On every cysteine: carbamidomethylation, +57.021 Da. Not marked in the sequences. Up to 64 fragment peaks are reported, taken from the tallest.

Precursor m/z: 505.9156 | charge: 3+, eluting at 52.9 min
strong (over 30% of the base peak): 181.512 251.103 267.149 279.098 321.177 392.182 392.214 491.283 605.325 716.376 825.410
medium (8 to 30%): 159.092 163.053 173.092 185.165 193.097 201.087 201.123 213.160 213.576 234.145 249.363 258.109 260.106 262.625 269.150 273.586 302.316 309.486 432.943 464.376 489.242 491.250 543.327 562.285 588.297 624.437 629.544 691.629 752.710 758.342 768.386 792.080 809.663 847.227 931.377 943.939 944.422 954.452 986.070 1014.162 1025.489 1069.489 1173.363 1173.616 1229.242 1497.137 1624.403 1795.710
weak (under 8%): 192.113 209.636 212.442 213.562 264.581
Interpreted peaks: internal AE-CO at 173.092 | internal LV-CO at 185.165 | internal AE at 201.087 | internal LV at 213.160 | y2+ at 234.145 | a2+ at 251.103 | internal AEG at 258.109 | b2+ at 279.098 | y3+ at 321.177 | b3+ at 392.182 | y4+ at 392.214 | b4+ at 491.250 | y5+ at 491.283 | b5+ at 562.285 | y6-NH3+ at 588.297 | y6+ at 605.325 | y7+ at 768.386 | y8+ at 825.410 | y9+ at 954.452 | y10+ at 1025.489
Top hit: DYLVAEGYNVASSK
Match confidence: 0.99
Next best: nothing close
Mods: none
Calculated mass: 1514.7253 Da
Error: -0.2 ppm
Bond coverage: 11 of 13
Source protein: Radial spoke head protein 9 homolog (RSP9, Q27YU5)
Protein positions: 59-72
Observed mass: 1514.725 Da

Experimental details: Origin (species): Chlamydomonas reinhardtii. Proteins were digested with trypsin. Data were collected on Orbitrap Eclipse.